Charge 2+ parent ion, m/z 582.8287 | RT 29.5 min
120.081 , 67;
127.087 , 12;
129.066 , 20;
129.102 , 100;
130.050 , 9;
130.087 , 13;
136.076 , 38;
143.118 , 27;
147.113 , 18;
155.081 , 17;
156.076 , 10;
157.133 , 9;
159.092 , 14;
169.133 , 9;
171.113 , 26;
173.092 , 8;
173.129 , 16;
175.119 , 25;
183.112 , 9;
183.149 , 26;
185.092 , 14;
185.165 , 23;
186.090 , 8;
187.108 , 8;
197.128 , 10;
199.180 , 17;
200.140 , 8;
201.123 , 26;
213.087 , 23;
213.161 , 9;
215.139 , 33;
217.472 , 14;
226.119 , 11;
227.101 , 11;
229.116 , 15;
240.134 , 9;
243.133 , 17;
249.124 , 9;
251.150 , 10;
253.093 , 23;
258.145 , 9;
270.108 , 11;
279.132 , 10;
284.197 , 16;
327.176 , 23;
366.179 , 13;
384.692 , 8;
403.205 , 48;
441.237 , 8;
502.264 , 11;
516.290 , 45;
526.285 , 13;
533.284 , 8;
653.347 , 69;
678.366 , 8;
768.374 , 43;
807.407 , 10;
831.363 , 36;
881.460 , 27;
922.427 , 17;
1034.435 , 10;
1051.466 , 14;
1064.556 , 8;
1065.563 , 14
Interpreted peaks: 175.119: y_1 +R, 403.205: y_4 +GNG, 516.290: y_5 +L, 653.347: y_6 +H, 327.176: y_6 2+, 768.374: y_7 +D, 384.692: y_7 2+, 881.460: y_8 +L, 441.237: y_8 2+, 526.285: y_10 2+ +GI, 171.113: b_2 +IG, 284.197: b_3 +I, 143.118: a_2, 366.179: internal LDH
First choice: IGILDHLGNGR, confident, 99%
Formula: C50H85N17O15
Precursor error: +1.5 ppm
Neutral mass: 1163.643 Da
Peptide ends: one end was not made by the enzyme
Order taken from the database: G8-G10

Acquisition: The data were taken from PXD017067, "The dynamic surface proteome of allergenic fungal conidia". Recorded for this sample: organism: Alternaria alternata; material: resting conidia. Enzyme: trypsin. What were the spectra measured on? Q Exactive.